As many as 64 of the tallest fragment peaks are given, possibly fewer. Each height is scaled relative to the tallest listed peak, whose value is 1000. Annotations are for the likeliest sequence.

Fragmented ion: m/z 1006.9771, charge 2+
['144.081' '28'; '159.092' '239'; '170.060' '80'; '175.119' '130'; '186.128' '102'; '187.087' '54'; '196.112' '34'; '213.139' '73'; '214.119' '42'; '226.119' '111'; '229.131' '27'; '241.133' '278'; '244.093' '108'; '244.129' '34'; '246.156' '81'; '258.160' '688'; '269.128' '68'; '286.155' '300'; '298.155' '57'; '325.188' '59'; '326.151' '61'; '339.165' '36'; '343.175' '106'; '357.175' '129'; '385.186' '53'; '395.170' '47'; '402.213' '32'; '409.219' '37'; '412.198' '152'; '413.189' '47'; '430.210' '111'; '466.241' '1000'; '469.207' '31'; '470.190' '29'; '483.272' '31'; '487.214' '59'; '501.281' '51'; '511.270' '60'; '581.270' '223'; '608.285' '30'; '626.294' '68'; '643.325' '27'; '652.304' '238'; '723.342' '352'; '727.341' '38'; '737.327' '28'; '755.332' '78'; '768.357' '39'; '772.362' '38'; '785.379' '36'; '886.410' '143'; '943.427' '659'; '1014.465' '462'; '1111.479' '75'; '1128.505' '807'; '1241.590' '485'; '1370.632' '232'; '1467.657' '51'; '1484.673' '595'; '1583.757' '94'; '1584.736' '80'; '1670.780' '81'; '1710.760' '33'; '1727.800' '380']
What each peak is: 175.119 (y1+), 246.156 (y2+), 409.219 (y3+), 466.241 (y4+), 581.270 (y5+), 652.304 (y6+), 723.342 (y7+), 886.410 (y8+), 943.427 (y9+), 1014.465 (y10+), 1128.505 (y11+), 1241.590 (y12+), 1370.632 (y13+), 1484.673 (y14+), 1583.757 (y15+), 1670.780 (y16+), 1727.800 (y17+), 286.155 (b2+), 343.175 (b3+), 430.210 (b4+), 643.325 (b6+), 772.362 (b7+), 229.131 (y2-NH3+), 1111.479 (y11-NH3+), 1467.657 (y14-NH3+), 1710.760 (y17-NH3+), 412.198 (b4-H2O+), 511.270 (b5-H2O+), 626.294 (b6-NH3+), 755.332 (b7-NH3+), 258.160 (a2+), 402.213 (a4+), 214.119 (int(VN)), 226.119 (int(VGS-H2O)), 244.093 (int(NE)), 244.129 (int(VGS)), 339.165 (int(NEL-H2O)), 357.175 (int(NEL)), 159.092 (imm W)
Sequence: WVGSVNELNAGYAADGYAR (confident)
PTMs: none
Chemical formula: C89H129N25O29
Calculated mass: 2011.9388 Da
Backbone bonds with an ion: 17 of 18
Protein match: Pyruvate decarboxylase (BJF96_g10023, A0A2J8D0J1)
Residues: 53-71
Protein's organism: Verticillium dahliae
Order taken from the database: W1-V2

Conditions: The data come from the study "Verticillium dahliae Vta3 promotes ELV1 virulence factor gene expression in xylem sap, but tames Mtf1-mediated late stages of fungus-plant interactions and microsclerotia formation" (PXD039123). The sample was taken from Verticillium dahliae JR2. Digestion enzyme: trypsin. MS/MS acquired on Q Exactive HF. Fragment peaks have been charge-reduced to 1+ wherever their charge could be determined.